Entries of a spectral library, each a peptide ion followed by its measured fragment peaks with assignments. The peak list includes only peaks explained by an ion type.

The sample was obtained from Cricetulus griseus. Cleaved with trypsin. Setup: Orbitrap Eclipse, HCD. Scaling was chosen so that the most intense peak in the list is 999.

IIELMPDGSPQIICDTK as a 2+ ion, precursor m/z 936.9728
199.181 195 a2
213.087 41 internal PD
227.176 288 b2
243.134 133 internal IE
245.130 65 internal LM
356.163 53 internal ELM-H2O
356.217 631 b3
374.174 96 internal ELM
441.309 58 a4
466.194 43 y4
469.303 296 b4
487.258 170 internal IELM
579.280 48 y5
600.338 37 b5
637.306 106 y12++
670.318 44 internal PQIICD
692.355 43 y6
917.476 172 y8
928.462 54 p-NH3++
1061.518 145 y10
1255.596 74 y12-H2O
1273.607 999 y12
1404.646 164 y13
Probability: 0.99

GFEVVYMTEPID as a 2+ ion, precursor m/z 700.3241
177.102 416 a2
183.149 445 internal PI-CO
205.097 395 b2
211.143 339 internal PI
227.102 25 internal EP
229.119 82 y2-H2O
231.096 48 internal TE
233.095 28 internal MT
247.128 151 y2
263.139 65 internal VY
267.116 28 internal YM-CO
295.110 51 internal YM
326.171 24 y3-H2O
328.147 41 internal TEP
334.139 434 b3
344.181 999 y3
362.140 48 internal MTE
376.186 25 internal FEV
405.214 72 a4
415.196 27 b4-H2O
433.207 326 b4
455.217 28 y4-H2O
473.226 67 y4
504.282 61 a5
525.204 37 internal YMTE
532.277 102 b5
695.337 56 b6
868.382 28 y7
909.417 35 b8-H2O
Probability: 0.99